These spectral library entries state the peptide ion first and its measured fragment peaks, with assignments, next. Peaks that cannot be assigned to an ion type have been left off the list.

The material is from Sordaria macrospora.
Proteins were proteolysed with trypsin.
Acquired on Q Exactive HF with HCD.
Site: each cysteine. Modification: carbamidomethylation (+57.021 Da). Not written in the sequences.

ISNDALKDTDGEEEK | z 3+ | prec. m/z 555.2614
129.102	100	y1-H2O
130.086	18	y1-NH3
147.113	32	y1
173.129	41	a2
201.123	17	b2
258.146	13	y2-H2O
276.157	10	y2
301.115	14	internal NDA
317.110	44	internal SND
387.187	13	y3-H2O
591.261	15	y5
706.287	13	y6
922.355	53	y8
1050.450	48	y9
Estimated probability: 99%

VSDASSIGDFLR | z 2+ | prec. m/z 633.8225
120.081	18	immonium F
158.092	5	y1-NH3
159.077	14	internal AS
159.113	48	a2
169.098	12	b2-H2O
175.119	39	y1
187.071	7	internal DA
187.108	34	b2
203.067	18	internal SD
256.094	7	internal SDA-H2O
274.104	28	internal SDA
284.125	40	b3-H2O
288.203	5	y2
302.135	46	b3
361.138	5	internal SDAS
373.172	6	b4
435.272	59	y3
442.189	7	b5-H2O
550.298	7	y4
607.321	82	y5
720.405	47	y6
807.439	77	y7
894.470	100	y8
965.513	34	y9
1080.541	51	y10
1149.556	5	y11-H2O
1167.568	40	y11
Estimated probability: 99%